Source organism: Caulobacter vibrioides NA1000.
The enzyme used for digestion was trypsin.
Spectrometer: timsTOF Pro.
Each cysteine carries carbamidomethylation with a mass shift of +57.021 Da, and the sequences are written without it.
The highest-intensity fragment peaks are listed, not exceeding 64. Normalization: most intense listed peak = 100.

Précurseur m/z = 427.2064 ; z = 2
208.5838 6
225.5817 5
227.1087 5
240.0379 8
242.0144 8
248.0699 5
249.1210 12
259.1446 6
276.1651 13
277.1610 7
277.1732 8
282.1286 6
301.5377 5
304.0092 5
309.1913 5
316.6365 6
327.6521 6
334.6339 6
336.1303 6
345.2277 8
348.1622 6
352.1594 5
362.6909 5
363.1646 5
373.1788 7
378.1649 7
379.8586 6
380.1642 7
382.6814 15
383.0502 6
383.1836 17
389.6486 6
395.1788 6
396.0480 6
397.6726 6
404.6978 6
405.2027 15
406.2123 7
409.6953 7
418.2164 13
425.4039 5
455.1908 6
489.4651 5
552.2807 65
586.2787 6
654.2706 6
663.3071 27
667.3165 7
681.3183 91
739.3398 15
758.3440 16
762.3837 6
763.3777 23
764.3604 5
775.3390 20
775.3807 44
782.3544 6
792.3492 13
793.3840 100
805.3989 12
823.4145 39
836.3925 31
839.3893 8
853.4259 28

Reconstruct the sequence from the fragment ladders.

Precursor m/z 427.2064, charge 2+, neutral mass 852.398 Da.

y ions, from the C-terminus, starting at water plus a proton (19.018):
y2 276.1651: +257.1473 = a gap (could be E + K, or R + T, in either order)
y3 405.2027: +129.0376 = E
y4 552.2807: +147.0780 = F
y5 681.3183: +129.0376 = E
y6 782.3544: +101.0361 = T
Gap between the last y ion and the whole peptide (MH+): 71.05 = A

From these steps alone: ATEFE<gap 257.1473>.

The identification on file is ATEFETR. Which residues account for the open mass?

Gap 257.1473 -> TR (257.149)
Whole peptide: calculated 852.398 Da, measured 852.398.

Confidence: confident
Peak annotations: y2-NH3 259.1446 | y2 276.1651 | int. TEF 378.1649 | y6-H2O²⁺ 382.6814 | y3 405.2027 | y4 552.2807 | y5-H2O 663.3071 | y5 681.3183 | y6-H2O 764.3604 | y6 782.3544